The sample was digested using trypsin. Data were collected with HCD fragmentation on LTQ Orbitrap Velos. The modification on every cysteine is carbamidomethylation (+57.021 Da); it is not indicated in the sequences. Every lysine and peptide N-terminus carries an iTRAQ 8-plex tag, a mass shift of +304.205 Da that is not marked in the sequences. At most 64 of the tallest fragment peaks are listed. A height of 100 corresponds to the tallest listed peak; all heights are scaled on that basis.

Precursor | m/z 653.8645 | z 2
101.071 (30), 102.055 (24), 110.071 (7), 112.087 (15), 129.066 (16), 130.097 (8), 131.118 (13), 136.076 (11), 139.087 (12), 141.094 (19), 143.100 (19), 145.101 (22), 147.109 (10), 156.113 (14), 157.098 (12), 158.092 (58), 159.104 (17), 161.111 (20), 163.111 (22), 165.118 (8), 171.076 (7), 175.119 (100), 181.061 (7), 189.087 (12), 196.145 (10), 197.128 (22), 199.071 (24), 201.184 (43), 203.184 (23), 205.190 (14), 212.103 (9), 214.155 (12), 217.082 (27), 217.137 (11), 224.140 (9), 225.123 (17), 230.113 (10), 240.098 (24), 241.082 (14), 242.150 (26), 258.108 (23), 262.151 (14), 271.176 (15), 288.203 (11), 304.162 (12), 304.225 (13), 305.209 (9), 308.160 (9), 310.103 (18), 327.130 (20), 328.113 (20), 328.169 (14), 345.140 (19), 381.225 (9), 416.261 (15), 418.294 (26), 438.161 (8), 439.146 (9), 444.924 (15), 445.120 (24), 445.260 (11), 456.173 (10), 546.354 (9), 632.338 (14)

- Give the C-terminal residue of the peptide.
  Arginine, written R.

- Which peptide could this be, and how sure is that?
  1. LQESEQLR (very high, 98%)

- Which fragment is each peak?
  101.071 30 Imm-Q
102.055 24 Imm-E
110.071 7 unknown
112.087 15 Imm-R-NH3
129.066 16 unknown
130.097 8 unknown
131.118 13 unknown
136.076 11 unknown
139.087 12 unknown
141.094 19 unknown
143.100 19 unknown
145.101 22 unknown
147.109 10 unknown
156.113 14 unknown
157.098 12 unknown
158.092 58 y1-NH3
159.104 17 unknown
161.111 20 unknown
163.111 22 unknown
165.118 8 unknown
171.076 7 unknown
175.119 100 y1
181.061 7 unknown
189.087 12 unknown
196.145 10 unknown
197.128 22 unknown
199.071 24 unknown
201.184 43 unknown
203.184 23 unknown
205.190 14 unknown
212.103 9 unknown
214.155 12 unknown
217.082 27 unknown
217.137 11 unknown
224.140 9 unknown
225.123 17 unknown
230.113 10 unknown
240.098 24 unknown
241.082 14 unknown
242.150 26 unknown
258.108 23 unknown
262.151 14 unknown
271.176 15 y2-NH3
288.203 11 y2
304.162 12 unknown
304.225 13 unknown
305.209 9 intact tag
308.160 9 y5-NH3²⁺
310.103 18 unknown
327.130 20 int. QES-H2O
328.113 20 unknown
328.169 14 unknown
345.140 19 int. QES
381.225 9 unknown
416.261 15 y3
418.294 26 b1
438.161 8 unknown
439.146 9 unknown
444.924 15 unknown
445.120 24 unknown
445.260 11 unknown
456.173 10 unknown
546.354 9 b2
632.338 14 y5

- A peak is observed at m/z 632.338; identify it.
  m/z: 632.338 | Ion: y5 | Description: the last 5 residues (SEQLR), charge 1+

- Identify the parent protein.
  Chitobiosyldiphosphodolichol beta-mannosyltransferase (Alg1, D4A5S6, Rattus norvegicus), residues 441 to 448.

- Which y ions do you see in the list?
  y1, y2, y3 and y5.